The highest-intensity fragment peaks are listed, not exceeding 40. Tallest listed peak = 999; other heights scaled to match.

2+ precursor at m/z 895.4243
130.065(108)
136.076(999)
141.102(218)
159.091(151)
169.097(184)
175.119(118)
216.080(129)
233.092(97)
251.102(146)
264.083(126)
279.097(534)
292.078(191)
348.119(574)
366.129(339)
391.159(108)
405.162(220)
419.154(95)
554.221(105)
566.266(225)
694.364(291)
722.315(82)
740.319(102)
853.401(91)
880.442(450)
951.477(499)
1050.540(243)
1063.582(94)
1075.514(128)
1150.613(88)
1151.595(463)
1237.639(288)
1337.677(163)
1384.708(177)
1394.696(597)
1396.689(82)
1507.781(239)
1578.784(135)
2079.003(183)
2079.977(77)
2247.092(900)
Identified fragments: y1 +R at 175.119, y10 at 1063.582, y11 +S at 1150.613, y12 +S at 1237.639, y13 +F at 1384.708, b2 +C(cam)M at 292.078, b3 +L at 405.162, a2 at 264.083
Sequences that fit:
* C(cam)MLFSSGTVQLTTTSR isolated at M+1 (0.35)
* something else (0.65)
Measured neutral mass: 1788.834 Da (M+1 peak)

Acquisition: The sample was taken from Homo sapiens. Sample details: strain: MCF7; material: whole cell lysate; extract: affinity pull-down on immobilised UNC0965 (biotinylated UNC0638). Digestion of the proteins employed trypsin. MS instrument: Q Exactive. Where isotope peaks gave a fragment's charge, it was converted to its singly charged m/z.